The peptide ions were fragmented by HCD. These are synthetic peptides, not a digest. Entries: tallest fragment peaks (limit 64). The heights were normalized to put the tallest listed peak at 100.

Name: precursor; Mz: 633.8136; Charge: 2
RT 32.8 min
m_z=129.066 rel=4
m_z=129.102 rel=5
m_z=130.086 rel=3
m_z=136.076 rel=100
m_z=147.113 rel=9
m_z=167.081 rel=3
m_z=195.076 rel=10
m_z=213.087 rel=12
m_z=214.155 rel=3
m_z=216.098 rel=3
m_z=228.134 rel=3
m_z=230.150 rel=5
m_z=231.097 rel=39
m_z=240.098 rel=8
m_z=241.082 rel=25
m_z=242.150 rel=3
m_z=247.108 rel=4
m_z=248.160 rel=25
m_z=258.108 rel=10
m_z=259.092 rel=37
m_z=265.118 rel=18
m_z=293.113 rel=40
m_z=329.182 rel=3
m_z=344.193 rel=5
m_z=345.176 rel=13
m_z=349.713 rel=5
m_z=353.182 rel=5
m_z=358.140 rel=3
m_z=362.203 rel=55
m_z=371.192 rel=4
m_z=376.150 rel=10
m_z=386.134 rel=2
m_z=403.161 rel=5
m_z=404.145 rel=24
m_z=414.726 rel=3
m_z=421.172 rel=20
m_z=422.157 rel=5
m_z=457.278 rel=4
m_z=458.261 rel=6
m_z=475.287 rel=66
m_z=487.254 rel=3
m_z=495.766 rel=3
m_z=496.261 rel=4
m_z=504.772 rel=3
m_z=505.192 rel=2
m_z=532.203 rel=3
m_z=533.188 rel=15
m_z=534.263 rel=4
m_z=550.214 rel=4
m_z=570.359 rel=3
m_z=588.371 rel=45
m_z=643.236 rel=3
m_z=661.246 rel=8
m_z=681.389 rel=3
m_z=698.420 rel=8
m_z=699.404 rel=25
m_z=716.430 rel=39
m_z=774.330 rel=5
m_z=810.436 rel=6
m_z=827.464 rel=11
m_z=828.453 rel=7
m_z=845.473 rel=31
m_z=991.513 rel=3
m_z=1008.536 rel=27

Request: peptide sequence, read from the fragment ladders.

Precursor m/z 633.8136 at 2+ works out to 1265.613 Da neutral mass.

y series | from C-terminus | start H2O + H+ (19.018):
y1 147.113: +128.095 = K
y2 248.160: +101.047 = T
y3 362.203: +114.043 = N
y4 475.287: +113.084 = L/I
y5 588.371: +113.084 = L/I
y6 716.430: +128.059 = Q
y7 845.473: +129.043 = E
y8 1008.536: +163.063 = Y
From the last y ion up to MH+: 258.08 = a mass that would fit E + E

Reading the b ions from the N-terminus, with a proton (1.007) as the start:
b2 259.092: +258.085 = a mass that would fit E + E
b3 422.157: +163.065 = Y

Combined: [258.085]YEQLLNTK. These steps give only the mass of each gap. L stands for leucine or isoleucine, which have the same mass.

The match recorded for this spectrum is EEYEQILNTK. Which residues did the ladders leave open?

Gap 258.085 -> EE (258.085)
Whole peptide: calculated 1265.614 Da, measured 1265.613.

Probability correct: 99%
Fragment matches: 129.102 (y1-H2O) | 130.086 (y1-NH3) | 136.076 (immonium Y) | 147.113 (y1) | 214.155 (internal-QI-CO) | 216.098 (internal-NT) | 228.134 (internal-LN) | 230.150 (y2-H2O) | 231.097 (a2) | 240.098 (internal-EQ-H2O) | 241.082 (b2-H2O) | 242.150 (internal-QI) | 248.160 (y2) | 258.108 (internal-EQ) | 259.092 (b2) | 265.118 (internal-EY-CO) | 293.113 (internal-EY) | 329.182 (internal-LNT) | 344.193 (y3-H2O) | 345.176 (y3-NH3) | 349.713 (y6-H2O++) | 353.182 (internal-EQI-H2O) | 362.203 (y3) | 371.192 (internal-EQI) | 403.161 (internal-YEQ-H2O) | 404.145 (b3-H2O) | 414.726 (y7-NH3++) | 421.172 (internal-YEQ) | 422.157 (b3) | 457.278 (y4-H2O) | 458.261 (y4-NH3) | 475.287 (y4) | 495.766 (y8-H2O++) | 496.261 (y8-NH3++) | 504.772 (y8++) | 533.188 (b4-H2O) | 550.214 (internal-EYEQ) | 570.359 (y5-H2O) | 588.371 (y5) | 661.246 (b5-H2O) | 698.420 (y6-H2O) | 699.404 (y6-NH3) | 716.430 (y6) | 774.330 (b6-H2O) | 827.464 (y7-H2O) | 828.453 (y7-NH3) | 845.473 (y7) | 991.513 (y8-NH3) | 1008.536 (y8)